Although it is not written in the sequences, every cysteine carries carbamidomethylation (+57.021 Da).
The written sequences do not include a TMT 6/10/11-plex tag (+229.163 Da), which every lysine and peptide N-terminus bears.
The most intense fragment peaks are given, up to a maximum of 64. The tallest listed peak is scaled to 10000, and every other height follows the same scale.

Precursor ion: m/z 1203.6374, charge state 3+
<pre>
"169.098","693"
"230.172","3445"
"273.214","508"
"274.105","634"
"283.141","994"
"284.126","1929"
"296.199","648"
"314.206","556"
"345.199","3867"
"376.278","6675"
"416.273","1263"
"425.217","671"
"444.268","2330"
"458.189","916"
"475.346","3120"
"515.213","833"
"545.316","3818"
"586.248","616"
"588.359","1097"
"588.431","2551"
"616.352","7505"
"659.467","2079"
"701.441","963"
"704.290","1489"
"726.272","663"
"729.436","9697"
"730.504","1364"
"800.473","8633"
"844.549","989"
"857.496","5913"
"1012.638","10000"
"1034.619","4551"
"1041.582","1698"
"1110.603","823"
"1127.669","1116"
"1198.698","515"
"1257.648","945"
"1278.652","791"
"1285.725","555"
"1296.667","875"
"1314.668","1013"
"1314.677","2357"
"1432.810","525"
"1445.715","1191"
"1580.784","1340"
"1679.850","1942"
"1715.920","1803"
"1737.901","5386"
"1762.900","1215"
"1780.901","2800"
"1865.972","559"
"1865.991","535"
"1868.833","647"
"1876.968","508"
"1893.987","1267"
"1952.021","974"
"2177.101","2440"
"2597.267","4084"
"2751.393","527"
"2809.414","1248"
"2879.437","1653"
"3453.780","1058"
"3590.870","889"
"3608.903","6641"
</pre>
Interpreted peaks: -
Peptide candidates: none found
Neutral mass: 3607.890 Da

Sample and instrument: This sample is of Cupriavidus necator H16 origin. Recorded for this sample: strain: H16; material: cells. The proteins underwent trypsin digestion. For these measurements the instrument was Q Exactive. Fragment m/z values are singly charged equivalents where a charge could be assigned, and as recorded otherwise.